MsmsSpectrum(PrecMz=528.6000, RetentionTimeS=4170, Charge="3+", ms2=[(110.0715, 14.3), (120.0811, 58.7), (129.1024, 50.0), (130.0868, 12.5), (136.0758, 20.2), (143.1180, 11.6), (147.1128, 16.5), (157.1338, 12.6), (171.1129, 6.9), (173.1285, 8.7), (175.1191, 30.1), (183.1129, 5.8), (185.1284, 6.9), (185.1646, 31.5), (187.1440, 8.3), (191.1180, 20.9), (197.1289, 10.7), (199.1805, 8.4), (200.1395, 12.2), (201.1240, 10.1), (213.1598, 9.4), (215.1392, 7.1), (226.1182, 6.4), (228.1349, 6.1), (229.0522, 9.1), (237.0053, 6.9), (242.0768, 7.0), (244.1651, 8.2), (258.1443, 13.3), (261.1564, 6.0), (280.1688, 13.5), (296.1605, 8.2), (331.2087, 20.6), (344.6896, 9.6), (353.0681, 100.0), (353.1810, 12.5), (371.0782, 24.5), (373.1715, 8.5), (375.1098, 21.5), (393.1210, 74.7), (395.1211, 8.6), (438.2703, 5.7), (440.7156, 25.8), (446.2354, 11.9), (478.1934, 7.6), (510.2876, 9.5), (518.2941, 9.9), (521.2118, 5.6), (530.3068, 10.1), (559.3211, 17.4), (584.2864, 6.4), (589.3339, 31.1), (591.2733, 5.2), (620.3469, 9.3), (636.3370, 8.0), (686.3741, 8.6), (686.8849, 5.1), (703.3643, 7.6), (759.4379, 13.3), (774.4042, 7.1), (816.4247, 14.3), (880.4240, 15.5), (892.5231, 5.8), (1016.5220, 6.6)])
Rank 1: AFDSGIIPM(ox)EFVNK, 90%
Modified residues: oxidation on M9 | Formula: C72H110N16O22S | Calculated monoisotopic mass: 1582.7701 Da | Mass error: +5.1 ppm | Cleavages seen: 6 of 13
What each peak is: 120.0811 imm. F, 129.1024 y1-H2O, 130.0868 y1-NH3, 147.1128 y1, 191.1180 a2, 261.1564 y2, 440.7156 y7++, 478.1934 b5, 591.2733 b6, 636.3370 y5, 816.4247 y7-CH4SO, 880.4240 y7

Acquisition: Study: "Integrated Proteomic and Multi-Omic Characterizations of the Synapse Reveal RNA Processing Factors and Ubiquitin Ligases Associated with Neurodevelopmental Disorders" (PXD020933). Species in the dataset: Homo sapiens and Mus musculus. The sample: strain: hiPSC-derived induced neurons; material: induced neurons; time: 3 weeks; extract: postsynaptic density fraction. Protein digestion was performed with trypsin. Instrument: Q Exactive, HCD.